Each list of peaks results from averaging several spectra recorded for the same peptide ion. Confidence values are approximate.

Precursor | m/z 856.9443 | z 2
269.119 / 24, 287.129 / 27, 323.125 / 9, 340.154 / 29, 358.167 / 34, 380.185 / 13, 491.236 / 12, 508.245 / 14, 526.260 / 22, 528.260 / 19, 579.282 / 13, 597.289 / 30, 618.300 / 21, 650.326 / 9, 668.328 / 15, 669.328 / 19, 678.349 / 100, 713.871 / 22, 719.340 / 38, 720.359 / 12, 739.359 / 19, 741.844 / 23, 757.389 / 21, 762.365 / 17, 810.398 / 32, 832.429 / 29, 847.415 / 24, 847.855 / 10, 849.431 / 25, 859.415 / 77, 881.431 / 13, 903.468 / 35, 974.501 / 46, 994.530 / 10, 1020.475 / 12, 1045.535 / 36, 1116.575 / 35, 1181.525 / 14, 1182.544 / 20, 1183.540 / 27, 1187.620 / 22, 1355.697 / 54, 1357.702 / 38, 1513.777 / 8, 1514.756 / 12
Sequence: AQSAPAAAAAALTQDDLK
Confidence: high, 99%
PTMs: none
Intensity explained: 67%
Annotation:
269.119 / 24 "b3-H2O", 287.129 / 27 "b3", 323.125 / 9 "?", 340.154 / 29 "b4-H2O", 358.167 / 34 "b4", 380.185 / 13 "?", 491.236 / 12 "?", 508.245 / 14 "b6-H2O", 526.260 / 22 "b6", 528.260 / 19 "?", 579.282 / 13 "b7-H2O", 597.289 / 30 "b7", 618.300 / 21 "y5", 650.326 / 9 "b8-H2O", 668.328 / 15 "b8", 669.328 / 19 "?", 678.349 / 100 "y14 2+", 713.871 / 22 "y15 2+", 719.340 / 38 "y6", 720.359 / 12 "?", 739.359 / 19 "b9", 741.844 / 23 "?", 757.389 / 21 "y16 2+", 762.365 / 17 "?", 810.398 / 32 "b10", 832.429 / 29 "y7", 847.415 / 24 "?", 847.855 / 10 "?", 849.431 / 25 "?", 859.415 / 77 "?", 881.431 / 13 "b11", 903.468 / 35 "y8", 974.501 / 46 "y9", 994.530 / 10 "b12", 1020.475 / 12 "?", 1045.535 / 36 "y10", 1116.575 / 35 "y11", 1181.525 / 14 "?", 1182.544 / 20 "?", 1183.540 / 27 "?", 1187.620 / 22 "y12", 1355.697 / 54 "y14", 1357.702 / 38 "?", 1513.777 / 8 "y16", 1514.756 / 12 "y16 isotope"

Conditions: Organism: Zea mays. Fragmentation technique: CID.